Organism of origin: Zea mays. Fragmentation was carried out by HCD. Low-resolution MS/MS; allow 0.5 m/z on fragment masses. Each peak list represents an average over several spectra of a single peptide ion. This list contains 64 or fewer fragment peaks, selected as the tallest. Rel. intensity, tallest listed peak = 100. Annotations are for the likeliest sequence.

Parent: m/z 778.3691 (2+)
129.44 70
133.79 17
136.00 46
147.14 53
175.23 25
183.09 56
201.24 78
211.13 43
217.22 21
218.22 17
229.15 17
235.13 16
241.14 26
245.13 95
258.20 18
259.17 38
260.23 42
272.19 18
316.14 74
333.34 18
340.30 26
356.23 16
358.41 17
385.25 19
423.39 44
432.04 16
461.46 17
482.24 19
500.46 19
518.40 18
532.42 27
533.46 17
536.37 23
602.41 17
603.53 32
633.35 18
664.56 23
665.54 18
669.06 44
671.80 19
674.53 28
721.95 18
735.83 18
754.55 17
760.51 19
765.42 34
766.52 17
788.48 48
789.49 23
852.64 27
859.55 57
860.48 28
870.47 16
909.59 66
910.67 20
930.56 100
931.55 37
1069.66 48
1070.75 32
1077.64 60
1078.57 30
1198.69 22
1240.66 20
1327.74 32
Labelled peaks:
- immonium Y, 136.00
- y1, 147.14
- a2, 201.24
- b2-H2O, 211.13
- b2, 229.15
- y2, 260.23
- b3-H2O, 340.30
- y3, 423.39
- y4-H2O, 518.40
- y4, 536.37
- y5 or y11^2, 664.56
- y6, 765.42
- y6 iso1, 766.52
- y7, 852.64
- y8, 909.59
- y8 iso1, 910.67
- y9, 1069.66
- y9 iso1, 1070.75
- y10, 1198.69
- y11, 1327.74
Rank 1: EVEEC[Carbamidomethyl]GSTQLYIK - 99%
Calculated monoisotopic mass: 1554.7236 Da; Intensity explained: 35%; Cleavages seen: 10 of 12; Order taken from the database: E1-V2, T8-Q9